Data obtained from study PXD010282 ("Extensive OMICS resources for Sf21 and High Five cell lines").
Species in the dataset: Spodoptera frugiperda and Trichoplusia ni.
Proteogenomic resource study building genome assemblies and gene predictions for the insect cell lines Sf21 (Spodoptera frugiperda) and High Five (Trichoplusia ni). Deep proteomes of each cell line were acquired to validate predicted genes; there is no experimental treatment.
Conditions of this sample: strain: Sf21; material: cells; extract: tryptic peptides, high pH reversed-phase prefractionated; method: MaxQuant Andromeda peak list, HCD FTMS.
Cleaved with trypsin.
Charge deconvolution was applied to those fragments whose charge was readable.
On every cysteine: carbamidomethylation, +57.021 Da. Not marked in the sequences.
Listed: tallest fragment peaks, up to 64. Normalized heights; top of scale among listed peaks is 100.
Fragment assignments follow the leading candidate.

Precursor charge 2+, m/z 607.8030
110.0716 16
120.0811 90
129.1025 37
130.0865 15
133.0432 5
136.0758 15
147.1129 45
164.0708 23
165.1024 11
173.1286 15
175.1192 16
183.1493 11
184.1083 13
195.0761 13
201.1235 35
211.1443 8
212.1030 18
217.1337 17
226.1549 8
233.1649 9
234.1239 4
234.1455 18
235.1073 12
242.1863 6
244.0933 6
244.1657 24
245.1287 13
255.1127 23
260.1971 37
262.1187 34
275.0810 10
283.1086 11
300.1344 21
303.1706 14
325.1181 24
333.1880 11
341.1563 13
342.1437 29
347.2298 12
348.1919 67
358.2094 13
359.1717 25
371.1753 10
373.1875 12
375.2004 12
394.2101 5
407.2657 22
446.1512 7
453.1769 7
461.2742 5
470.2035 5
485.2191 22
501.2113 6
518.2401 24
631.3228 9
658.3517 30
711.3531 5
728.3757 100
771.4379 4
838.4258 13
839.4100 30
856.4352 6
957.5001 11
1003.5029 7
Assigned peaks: y1 +K at 147.1129 | y2 +P at 244.1657 | y3 +N at 358.2094 | y4 +C at 518.2401 | y5 +I at 631.3228 | y6 +P at 728.3757 | y7 +Q at 856.4352 | y8 +F at 1003.5029 | b2 +NP at 212.1030 | b3 +F at 359.1717 | y1-H2O at 129.1025 | y1-NH3 at 130.0865 | y2-H2O at 226.1549 | y4-NH3 at 501.2113 | y6-NH3 at 711.3531 | y7-NH3 at 839.4100 | b2-NH3 at 195.0761 | b3-NH3 at 342.1437 | b4-NH3 at 470.2035 | a2 at 184.1083 | internal PI-CO at 183.1493 | internal PI at 211.1443 | internal PF-CO at 217.1337 | internal PF at 245.1287 | internal CN at 275.0810 | internal PIC at 371.1753 | internal PFQ at 373.1875 | internal PICN at 485.2191 | immonium F at 120.0811 | immonium C(cam) at 133.0432
What it could be:
1. NPFQPICNPK (99%)
Chemical formula: C54H83N15O15S
Error: +0.1 ppm
Matched intensity: 52%
Backbone bonds with an ion: 8 of 9
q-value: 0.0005
Precursor neutral mass: 1213.591 Da
Order not fixed by the main ion series: N1-P2